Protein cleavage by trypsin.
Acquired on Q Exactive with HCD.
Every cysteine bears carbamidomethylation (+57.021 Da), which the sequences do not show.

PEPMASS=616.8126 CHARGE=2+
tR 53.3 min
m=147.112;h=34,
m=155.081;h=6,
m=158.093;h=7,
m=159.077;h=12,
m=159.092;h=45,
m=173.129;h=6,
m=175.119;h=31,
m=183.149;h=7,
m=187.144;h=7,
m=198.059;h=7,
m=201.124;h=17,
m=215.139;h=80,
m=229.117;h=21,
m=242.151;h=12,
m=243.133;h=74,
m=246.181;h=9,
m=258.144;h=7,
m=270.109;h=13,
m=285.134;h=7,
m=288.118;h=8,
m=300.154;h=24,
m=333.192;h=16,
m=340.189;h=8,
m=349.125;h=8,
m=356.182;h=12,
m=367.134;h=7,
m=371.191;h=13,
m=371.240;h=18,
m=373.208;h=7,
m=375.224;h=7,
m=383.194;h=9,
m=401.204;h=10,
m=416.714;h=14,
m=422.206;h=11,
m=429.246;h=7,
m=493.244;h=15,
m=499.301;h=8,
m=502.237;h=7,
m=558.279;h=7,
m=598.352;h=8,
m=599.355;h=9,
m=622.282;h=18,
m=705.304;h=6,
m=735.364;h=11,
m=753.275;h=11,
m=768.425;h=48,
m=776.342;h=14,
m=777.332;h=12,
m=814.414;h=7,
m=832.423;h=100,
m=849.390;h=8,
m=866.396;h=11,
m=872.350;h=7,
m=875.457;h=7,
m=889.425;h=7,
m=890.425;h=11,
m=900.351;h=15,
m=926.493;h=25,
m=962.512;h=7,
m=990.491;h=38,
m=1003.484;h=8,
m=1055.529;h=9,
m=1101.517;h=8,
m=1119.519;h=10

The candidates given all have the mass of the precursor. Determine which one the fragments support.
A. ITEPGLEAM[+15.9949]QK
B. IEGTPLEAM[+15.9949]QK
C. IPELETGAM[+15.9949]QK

B, sequence IEGTPLEAM[+15.9949]QK. Series b and y, matched ions: 7 for A, 11 for B and 5 for C.

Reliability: 0.99
Interpreted peaks:
147.112,y1
159.077,internal GT
215.139,a2
243.133,b2
258.144,y2-17
270.109,internal EGT-18
288.118,internal EGT
300.154,b3
340.189,internal PLE
373.208,a4
383.194,b4-18
401.204,b4
416.714,y7^2+
422.206,y3
429.246,y4-64
493.244,y4
622.282,y5
735.364,y6
768.425,y7-64
814.414,y7-18
832.423,y7
926.493,y9-64
990.491,y9
1055.529,y10-64
1101.517,y10-18